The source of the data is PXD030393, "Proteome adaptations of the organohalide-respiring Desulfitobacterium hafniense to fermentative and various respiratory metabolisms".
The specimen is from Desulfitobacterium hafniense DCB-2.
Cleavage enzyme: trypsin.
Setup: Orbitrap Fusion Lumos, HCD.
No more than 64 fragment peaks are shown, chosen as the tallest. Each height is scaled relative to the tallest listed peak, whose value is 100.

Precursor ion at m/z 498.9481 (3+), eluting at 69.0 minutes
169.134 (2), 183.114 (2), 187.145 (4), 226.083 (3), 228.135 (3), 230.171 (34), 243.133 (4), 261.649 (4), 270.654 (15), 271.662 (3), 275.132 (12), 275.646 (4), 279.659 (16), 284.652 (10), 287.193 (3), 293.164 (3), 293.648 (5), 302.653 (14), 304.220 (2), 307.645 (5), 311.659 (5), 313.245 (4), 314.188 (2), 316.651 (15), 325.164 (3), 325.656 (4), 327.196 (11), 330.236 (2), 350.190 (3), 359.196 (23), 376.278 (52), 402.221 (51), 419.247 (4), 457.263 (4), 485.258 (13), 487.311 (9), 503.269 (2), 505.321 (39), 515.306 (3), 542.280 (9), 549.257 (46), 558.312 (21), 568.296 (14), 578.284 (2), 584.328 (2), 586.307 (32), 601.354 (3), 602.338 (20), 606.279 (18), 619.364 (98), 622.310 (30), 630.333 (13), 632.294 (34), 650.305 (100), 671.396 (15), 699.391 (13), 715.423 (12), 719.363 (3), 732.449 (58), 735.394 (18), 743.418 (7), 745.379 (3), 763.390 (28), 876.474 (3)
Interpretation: (tmt)-GDM(ox)TIINEK(tmt)
Est. probability: 99%
PTMs: a TMT 6/10/11-plex tag on the N-terminus, oxidation on M3 and a TMT 6/10/11-plex tag on K9
Elemental formula: C58[13C]8H113N13[15N]2O21S
Calculated monoisotopic mass: 1493.8165 Da
Intensity explained: 70%
Protein: Rhodanese domain protein (Dhaf_1225, B8G167)
Protein positions: 104-112
Taxon: Desulfitobacterium hafniense
Measured neutral mass: 1493.822 Da
Order taken from the database: none
Fragment ions: 376.278 -> y1; 505.321 -> y2; 619.364 -> y3; 732.449 -> y4; 287.193 -> b1; 402.221 -> b2; 549.257 -> b3; 650.305 -> b4; 763.390 -> b5; 876.474 -> b6; 487.311 -> y2-H2O; 601.354 -> y3-H2O; 602.338 -> y3-NH3; 715.423 -> y4-NH3; 485.258 -> b3-CH4SO; 586.307 -> b4-CH4SO; 632.294 -> b4-H2O; 699.391 -> b5-CH4SO; 745.379 -> b5-H2O; 622.310 -> a4; 735.394 -> a5; 228.135 -> internal-IN; 230.171 -> cleaved tag